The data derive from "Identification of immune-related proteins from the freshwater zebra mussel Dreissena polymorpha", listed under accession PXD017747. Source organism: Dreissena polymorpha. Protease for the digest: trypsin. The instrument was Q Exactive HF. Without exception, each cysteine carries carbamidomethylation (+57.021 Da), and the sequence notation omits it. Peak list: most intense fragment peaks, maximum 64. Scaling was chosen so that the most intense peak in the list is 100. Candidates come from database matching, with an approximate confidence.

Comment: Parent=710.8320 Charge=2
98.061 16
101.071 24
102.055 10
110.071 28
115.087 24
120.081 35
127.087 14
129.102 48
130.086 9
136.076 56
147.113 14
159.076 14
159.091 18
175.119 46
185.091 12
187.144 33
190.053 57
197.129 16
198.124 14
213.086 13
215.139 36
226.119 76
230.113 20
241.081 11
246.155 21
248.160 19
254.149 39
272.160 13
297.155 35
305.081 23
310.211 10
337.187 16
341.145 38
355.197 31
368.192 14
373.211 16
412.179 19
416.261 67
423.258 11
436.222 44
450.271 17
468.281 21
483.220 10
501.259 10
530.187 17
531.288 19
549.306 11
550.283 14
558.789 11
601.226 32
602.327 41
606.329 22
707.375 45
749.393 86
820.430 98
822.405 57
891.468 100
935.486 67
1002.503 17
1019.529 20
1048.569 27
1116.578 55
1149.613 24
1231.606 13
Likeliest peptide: (ac)-M(ox)DPQAAFADAVAR (0.99)
PTMs: acetylation on the N-terminus and oxidation on M1 | Chemical formula: C60H93N17O21S | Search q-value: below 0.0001 | Protein: K Homology domain-containing protein (DPMN_150610, A0A9D4FE32) | Taxon: Dreissena polymorpha | Order not fixed by the main ion series: A10-V11
Peak annotations:
101.071  Imm-Q
120.081  Imm-F
175.119  y1
185.091  int(DP-CO)
190.053  b1
198.124  int(PQ-CO)
213.086  int(DP)
226.119  int(PQ)
241.081  b2-CH4SO
246.155  y2
297.155  int(PQA)
305.081  b2
341.145  int(DPQ)
368.192  int(PQAA)
412.179  int(DPQA)
416.261  y4
501.259  y10-H2O(2+)
530.187  b4
531.288  y5
550.283  y11-NH3(2+)
558.789  y11(2+)
601.226  b5
602.327  y6
749.393  y7
820.430  y8
891.468  y9
1002.503  y10-NH3
1019.529  y10
1116.578  y11
1231.606  y12
Probably mixed in: GTLTLIDTGIGMTK (2+), giving y1 147.113, b2 159.076, y2 248.160, b3 272.160, b4 373.211, y4 436.222, y5 549.306, y6 606.329, y7 707.375, y8 822.405, y9 935.486, y10 1048.569, y11 1149.613